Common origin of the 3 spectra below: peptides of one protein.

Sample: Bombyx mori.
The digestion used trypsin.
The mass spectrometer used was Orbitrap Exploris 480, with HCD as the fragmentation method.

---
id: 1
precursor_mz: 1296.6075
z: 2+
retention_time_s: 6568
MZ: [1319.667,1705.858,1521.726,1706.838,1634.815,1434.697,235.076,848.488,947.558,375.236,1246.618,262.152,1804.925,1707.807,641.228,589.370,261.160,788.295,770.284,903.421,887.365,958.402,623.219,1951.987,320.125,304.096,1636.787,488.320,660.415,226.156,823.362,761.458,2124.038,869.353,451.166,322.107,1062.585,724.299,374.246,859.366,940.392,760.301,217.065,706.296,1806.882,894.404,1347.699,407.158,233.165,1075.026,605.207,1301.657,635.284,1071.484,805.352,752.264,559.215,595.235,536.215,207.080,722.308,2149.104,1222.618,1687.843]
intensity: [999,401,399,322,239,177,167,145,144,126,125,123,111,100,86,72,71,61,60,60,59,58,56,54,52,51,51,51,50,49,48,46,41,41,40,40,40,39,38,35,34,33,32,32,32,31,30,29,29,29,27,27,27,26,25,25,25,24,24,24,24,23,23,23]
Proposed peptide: M[+15.9949]SSFGDFVALSDPC[+57.0215]DVSTATIISR (99%)
Assignments: y2 = 262.152 | y3 = 375.236 | y4 = 488.320 | y5 = 589.370 | y7 = 761.458 | y8 = 848.488 | y9 = 947.558 | y10 = 1062.585 | y11 = 1222.618 | y12 = 1319.667 | y13 = 1434.697 | y14 = 1521.726 | y15 = 1634.815 | y16 = 1705.858 | y17 = 1804.925 | y18 = 1951.987 | y20 = 2124.038 | b2 = 235.076 | b3 = 322.107 | b6 = 641.228 | b7 = 788.295 | b8 = 887.365 | b9 = 958.402 | b10 = 1071.484 | y12-H2O = 1301.657 | y16-H2O = 1687.843 | b2-H2O = 217.065 | b3-H2O = 304.096 | b4-H2O = 451.166 | b6-H2O = 623.219 | b7-CH4SO = 724.299 | b7-H2O = 770.284 | b8-CH4SO = 823.362 | b8-H2O = 869.353 | b9-CH4SO = 894.404 | b9-H2O = 940.392 | a2 = 207.080 | a7 = 760.301 | a8 = 859.366 | internal FGD = 320.125 | internal SFGD = 407.158

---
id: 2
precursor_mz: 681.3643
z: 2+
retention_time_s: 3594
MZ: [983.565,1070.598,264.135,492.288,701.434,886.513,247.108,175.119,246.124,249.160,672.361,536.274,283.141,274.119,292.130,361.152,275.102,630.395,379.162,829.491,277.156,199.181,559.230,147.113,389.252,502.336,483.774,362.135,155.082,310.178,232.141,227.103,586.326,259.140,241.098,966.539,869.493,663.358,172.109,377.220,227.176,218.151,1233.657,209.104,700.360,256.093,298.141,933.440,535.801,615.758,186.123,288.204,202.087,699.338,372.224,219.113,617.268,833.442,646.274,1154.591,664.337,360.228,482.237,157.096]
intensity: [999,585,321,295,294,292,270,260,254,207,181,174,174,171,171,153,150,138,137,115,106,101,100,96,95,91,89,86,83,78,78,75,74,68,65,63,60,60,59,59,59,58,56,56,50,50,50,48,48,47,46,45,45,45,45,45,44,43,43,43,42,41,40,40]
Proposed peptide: QYSPGQAQLTLR (99%)
Assignments: y1 = 175.119 | y2 = 288.204 | y3 = 389.252 | y4 = 502.336 | y5 = 630.395 | y6 = 701.434 | y7 = 829.491 | y8 = 886.513 | y9 = 983.565 | y9^2+ = 492.288 | y10 = 1070.598 | y10^2+ = 535.801 | y11 = 1233.657 | b2 = 292.130 | b3 = 379.162 | y3-NH3 = 372.224 | y8-NH3 = 869.493 | y9-NH3 = 966.539 | y9-NH3^2+ = 483.774 | b2-H2O = 274.119 | b2-NH3 = 275.102 | b3-H2O = 361.152 | b3-NH3 = 362.135 | a2 = 264.135 | precursor-H2O^2+ = 672.361 | internal PG = 155.082 | internal PGQ = 283.141 | internal PGQAQ = 482.237

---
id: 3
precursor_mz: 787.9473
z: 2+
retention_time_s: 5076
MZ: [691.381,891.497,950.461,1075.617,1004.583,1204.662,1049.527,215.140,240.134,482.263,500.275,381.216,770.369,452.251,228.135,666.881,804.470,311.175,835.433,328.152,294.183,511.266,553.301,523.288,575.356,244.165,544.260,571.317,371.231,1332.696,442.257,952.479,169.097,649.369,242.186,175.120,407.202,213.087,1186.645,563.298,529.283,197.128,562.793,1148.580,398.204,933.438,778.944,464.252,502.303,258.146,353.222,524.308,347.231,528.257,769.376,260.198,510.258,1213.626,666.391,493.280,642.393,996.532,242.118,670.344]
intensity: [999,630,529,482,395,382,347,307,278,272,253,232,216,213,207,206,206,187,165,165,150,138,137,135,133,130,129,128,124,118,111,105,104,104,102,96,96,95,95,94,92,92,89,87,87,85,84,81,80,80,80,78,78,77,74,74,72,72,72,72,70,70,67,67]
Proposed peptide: ELKEALSLPAAASFK (99%)
Assignments: y2 = 294.183 | y3 = 381.216 | y4 = 452.251 | y5 = 523.288 | y7 = 691.381 | y8 = 804.470 | y9 = 891.497 | y10 = 1004.583 | y11 = 1075.617 | y12 = 1204.662 | y13^2+ = 666.881 | b3 = 371.231 | b4 = 500.275 | b5 = 571.317 | y12-H2O = 1186.645 | b3-H2O = 353.222 | b4-H2O = 482.263 | b5-H2O = 553.301 | b6-H2O = 666.391 | a2 = 215.140 | precursor-H2O^2+ = 778.944 | internal PA = 169.097 | internal PAA = 240.134 | internal LK = 242.186 | internal KE = 258.146 | internal PAAA = 311.175 | internal PAAAS = 398.204

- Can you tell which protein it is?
  Bifunctional purine biosynthesis protein ATIC (A0A8R2HNV9).

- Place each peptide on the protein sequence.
  QYSPGQAQLTLR (197-208), ELKEALSLPAAASFK (253-267), MSSFGDFVALSDPCDVSTATIISR (310-333).

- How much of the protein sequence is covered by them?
  Coverage 9% (51/591 residues).